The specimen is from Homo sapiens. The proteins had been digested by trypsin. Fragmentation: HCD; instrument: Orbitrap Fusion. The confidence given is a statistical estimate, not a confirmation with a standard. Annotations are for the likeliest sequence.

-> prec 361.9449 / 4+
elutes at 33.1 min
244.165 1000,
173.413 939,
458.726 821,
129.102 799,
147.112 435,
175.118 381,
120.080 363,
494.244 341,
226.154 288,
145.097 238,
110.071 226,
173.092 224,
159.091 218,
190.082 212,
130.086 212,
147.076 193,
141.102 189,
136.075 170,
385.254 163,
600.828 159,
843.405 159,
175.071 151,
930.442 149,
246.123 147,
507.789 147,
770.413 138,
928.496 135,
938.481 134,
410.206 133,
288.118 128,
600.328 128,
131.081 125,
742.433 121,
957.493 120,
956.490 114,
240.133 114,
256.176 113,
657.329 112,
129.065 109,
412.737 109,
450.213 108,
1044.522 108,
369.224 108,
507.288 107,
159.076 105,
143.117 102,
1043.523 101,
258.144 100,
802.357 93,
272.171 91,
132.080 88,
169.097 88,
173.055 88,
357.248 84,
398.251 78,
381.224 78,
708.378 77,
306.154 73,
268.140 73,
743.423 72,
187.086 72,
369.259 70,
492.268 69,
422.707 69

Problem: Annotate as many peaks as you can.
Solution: 129.102 = y1-H2O; 130.086 = y1-NH3; 131.081 = a2; 147.112 = y1; 159.076 = b2; 159.091 = Imm-W; 226.154 = y2-H2O; 244.165 = y2; 357.248 = y3; 507.288 = y8^2+; 600.328 = y9^2+; 600.828 = y9^2+ isotope; 743.423 = y6

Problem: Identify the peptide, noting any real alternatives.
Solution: {"ASSWNREEKIPK": "99%"}

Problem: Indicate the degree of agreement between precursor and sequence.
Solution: The deviation from the calculated m/z of 361.9440 is +2.4 ppm.

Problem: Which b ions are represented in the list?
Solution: b2.

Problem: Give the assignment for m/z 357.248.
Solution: m/z 357.248 is labelled y3, which refers to the last 3 residues (IPK), charge 1+.